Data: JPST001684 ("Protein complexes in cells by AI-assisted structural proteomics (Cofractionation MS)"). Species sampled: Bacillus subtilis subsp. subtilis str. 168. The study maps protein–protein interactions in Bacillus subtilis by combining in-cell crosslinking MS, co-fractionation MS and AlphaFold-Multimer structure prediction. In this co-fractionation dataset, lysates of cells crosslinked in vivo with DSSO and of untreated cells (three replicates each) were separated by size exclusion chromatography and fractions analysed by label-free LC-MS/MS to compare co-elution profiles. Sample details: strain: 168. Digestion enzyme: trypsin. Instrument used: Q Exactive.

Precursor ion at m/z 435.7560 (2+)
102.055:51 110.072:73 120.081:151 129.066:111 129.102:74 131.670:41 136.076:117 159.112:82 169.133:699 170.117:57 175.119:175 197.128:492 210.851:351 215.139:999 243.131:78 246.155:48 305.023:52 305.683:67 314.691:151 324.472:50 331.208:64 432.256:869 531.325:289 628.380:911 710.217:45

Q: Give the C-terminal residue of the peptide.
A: R, that is, arginine.

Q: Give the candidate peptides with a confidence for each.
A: EIPVTGVR
Certainty: 99%

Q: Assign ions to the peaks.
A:
102.055,a1
169.133,PV-CO internal
175.119,y1
197.128,PV internal
215.139,a2
243.131,b2
305.683,y6-H2O²⁺
314.691,y6²⁺
331.208,y3
432.256,y4
531.325,y5
628.380,y6

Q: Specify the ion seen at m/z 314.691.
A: The m/z 314.691 peak is y6²⁺, meaning the last 6 residues (PVTGVR), charge 2+.